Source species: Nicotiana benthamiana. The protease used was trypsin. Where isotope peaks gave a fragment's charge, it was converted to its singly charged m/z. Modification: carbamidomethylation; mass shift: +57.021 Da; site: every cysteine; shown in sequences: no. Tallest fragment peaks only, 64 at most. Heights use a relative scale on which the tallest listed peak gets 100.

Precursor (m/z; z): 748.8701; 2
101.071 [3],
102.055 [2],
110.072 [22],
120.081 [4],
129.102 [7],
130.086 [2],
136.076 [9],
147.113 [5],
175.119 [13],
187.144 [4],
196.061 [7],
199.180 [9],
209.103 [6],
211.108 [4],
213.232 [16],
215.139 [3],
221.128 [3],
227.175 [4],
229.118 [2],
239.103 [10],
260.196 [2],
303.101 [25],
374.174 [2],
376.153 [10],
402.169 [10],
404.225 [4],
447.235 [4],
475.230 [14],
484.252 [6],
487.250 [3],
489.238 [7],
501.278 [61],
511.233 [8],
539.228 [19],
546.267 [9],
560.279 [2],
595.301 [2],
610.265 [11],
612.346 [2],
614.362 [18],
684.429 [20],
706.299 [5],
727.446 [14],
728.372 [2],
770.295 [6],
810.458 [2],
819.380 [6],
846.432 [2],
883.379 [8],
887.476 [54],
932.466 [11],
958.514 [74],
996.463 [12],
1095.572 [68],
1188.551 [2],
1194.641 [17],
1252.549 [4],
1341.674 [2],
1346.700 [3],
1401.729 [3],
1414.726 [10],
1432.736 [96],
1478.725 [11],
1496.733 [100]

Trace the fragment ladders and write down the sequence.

For precursor m/z 748.8701 and charge 2+: neutral mass 1495.726 Da.

y series, C-terminal end first, starting from the mass of water plus a proton (19.018):
y1 175.119: +156.101 = R
y(n) 404.225: +229.106 = possibly Q + T
y(n) 501.278: +97.053 = P
y(n) 614.362: +113.084 = L/I
y(n) 727.446: +113.084 = L/I
y(n) 887.476: +160.030 = C(+57.02)
y(n) 958.514: +71.038 = A
y(n) 1095.572: +137.058 = H
y(n) 1194.641: +99.069 = V
y(n) 1341.674: +147.033 = M(+15.99)
Subtracting the last y ion from MH+: 155.06 = E with the terminal +26.02

Take a proton (1.007) as the start and read the b series from the N-terminus:
b(n) 303.101: +302.094 = an unassigned stretch
b(n) 402.169: +99.068 = V
b(n) 539.228: +137.059 = H
b(n) 610.265: +71.037 = A
b(n) 770.295: +160.030 = C(+57.02)
b(n) 883.379: +113.084 = L/I
b(n) 996.463: +113.084 = L/I

These singly charged ions give only part of the sequence: [Delta:H(2)C(2)]-EM[Oxidation]VHACLLP<gap 229.106>R. Mass does not tell L from I, so L stands for either.

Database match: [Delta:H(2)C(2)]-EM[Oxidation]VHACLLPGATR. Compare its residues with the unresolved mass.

229.106: GAT, 229.106 by calculation
Peptide mass: 1495.728 Da (calculated).

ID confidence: 85%
Assigned peaks: immonium E 102.055, immonium H 110.072, y1 175.119, int(LL-28) 199.180, int(HA) 209.103, int(LL) 227.175, b2-64 239.103, b2 303.101, a3 374.174, b3 402.169, y4 404.225, b4-64 475.230, y5-17 484.252, y5 501.278, a4 511.233, b4 539.228, b5-64 546.267, b5 610.265, y6 614.362, b6-64 706.299, y7 727.446, b6 770.295, b7-64 819.380, b7 883.379, y8 887.476, b8-64 932.466, y9 958.514, b8 996.463, y10 1095.572, y11 1194.641, y12 1341.674, prec 1496.733